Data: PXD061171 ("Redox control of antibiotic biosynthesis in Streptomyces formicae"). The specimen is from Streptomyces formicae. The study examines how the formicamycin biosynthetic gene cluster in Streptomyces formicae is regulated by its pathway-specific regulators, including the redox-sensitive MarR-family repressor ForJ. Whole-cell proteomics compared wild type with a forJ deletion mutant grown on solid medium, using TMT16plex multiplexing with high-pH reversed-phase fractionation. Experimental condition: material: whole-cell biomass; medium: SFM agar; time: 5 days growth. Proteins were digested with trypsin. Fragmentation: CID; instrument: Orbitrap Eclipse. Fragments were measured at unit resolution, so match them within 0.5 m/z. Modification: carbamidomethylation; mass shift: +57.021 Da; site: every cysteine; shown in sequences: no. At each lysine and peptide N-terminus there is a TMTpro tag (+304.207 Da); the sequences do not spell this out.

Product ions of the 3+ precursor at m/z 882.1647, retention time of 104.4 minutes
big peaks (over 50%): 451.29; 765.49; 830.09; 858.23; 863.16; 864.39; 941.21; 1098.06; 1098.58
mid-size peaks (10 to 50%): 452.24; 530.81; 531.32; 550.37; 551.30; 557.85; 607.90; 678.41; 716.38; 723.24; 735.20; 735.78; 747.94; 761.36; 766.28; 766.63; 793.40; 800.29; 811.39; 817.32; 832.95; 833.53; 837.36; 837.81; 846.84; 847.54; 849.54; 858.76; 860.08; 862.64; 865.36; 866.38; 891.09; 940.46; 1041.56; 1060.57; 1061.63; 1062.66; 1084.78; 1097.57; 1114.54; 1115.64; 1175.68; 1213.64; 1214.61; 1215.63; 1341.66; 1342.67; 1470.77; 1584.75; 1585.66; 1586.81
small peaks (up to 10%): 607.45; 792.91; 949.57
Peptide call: LSSFFDLVQQDPVVSQVK, 99%
PTMs: only the fixed ones
Chemical formula: C109[13C]14H196N24[15N]4O35
Monoisotopic mass: 2643.4769 Da
Mass error: -1.7 ppm
Intensity explained: 48%
Backbone bonds with an ion: 10 of 17
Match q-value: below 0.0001
Order not shown by the fragments: L1-L7, P12-V13
Fragment matches: y1+ 451.29, y2+ 550.37, y3+ 678.41, y4+ 765.49, y5+ 864.39, y7+ 1060.57, y7++ 530.81, y8+ 1175.68, y10++ 716.38, b7+ 1114.54, b8+ 1213.64, b9+ 1341.66, b11+ 1584.75, b11++ 793.40, b13++ 891.09, b14++ 940.46, b17++ 1098.06, y5-NH3+ 847.54, y1+ isotope 452.24, y2+ isotope 551.30, y5+ isotope 865.36, y7+ isotope 1061.63, b8+ isotope 1214.61